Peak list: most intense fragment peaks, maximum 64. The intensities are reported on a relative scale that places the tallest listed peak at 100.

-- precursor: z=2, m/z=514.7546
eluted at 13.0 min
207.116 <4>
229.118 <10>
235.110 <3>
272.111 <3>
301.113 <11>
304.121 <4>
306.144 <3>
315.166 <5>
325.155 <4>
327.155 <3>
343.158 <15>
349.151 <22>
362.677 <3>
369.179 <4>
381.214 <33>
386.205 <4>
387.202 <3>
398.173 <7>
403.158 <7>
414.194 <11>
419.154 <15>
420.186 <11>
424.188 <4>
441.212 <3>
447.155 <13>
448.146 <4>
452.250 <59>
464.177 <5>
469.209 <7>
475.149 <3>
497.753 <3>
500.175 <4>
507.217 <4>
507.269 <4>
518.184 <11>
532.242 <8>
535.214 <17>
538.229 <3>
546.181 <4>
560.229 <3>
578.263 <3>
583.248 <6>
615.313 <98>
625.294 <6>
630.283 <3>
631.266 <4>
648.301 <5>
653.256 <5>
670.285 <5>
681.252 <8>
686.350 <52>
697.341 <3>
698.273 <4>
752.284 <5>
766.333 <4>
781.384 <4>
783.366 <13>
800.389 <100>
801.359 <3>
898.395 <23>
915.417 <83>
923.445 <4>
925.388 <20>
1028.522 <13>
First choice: LDNAYAYAK
Confidence in the match: 99%
Elemental formula: C47H69N11O15; Monoisotopic mass: 1027.4975 Da; Error: -2.7 ppm; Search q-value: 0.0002; Measured neutral mass: 1027.495 Da; Peptide ends: one end was not made by the enzyme
Peak identities: 381.214 is y3; 452.250 is y4; 615.313 is y5; 686.350 is y6; 800.389 is y7; 915.417 is y8; 229.118 is b2; 343.158 is b3; 414.194 is b4; 648.301 is b6; 783.366 is y7-NH3; 898.395 is y8-NH3; 325.155 is b3-H2O; 560.229 is b5-NH3; 630.283 is b6-H2O; 631.266 is b6-NH3; 315.166 is a3; 386.205 is a4; 301.113 is int. DNA; 306.144 is int. AYA; 349.151 is int. NAY; 398.173 is int. YAY; 420.186 is int. NAYA; 464.177 is int. DNAY; 469.209 is int. AYAY

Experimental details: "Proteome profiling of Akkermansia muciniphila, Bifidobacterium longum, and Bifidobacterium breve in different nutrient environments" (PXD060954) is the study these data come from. Taxonomy: Akkermansia muciniphila ATCC BAA-835. Conditions of this sample: strain: ATCC BAA-835; treatment: monoculture; medium: BHI base medium; material: cell pellet; time: 24 h. The proteins underwent trypsin digestion. Note that the instrument was timsTOF Pro.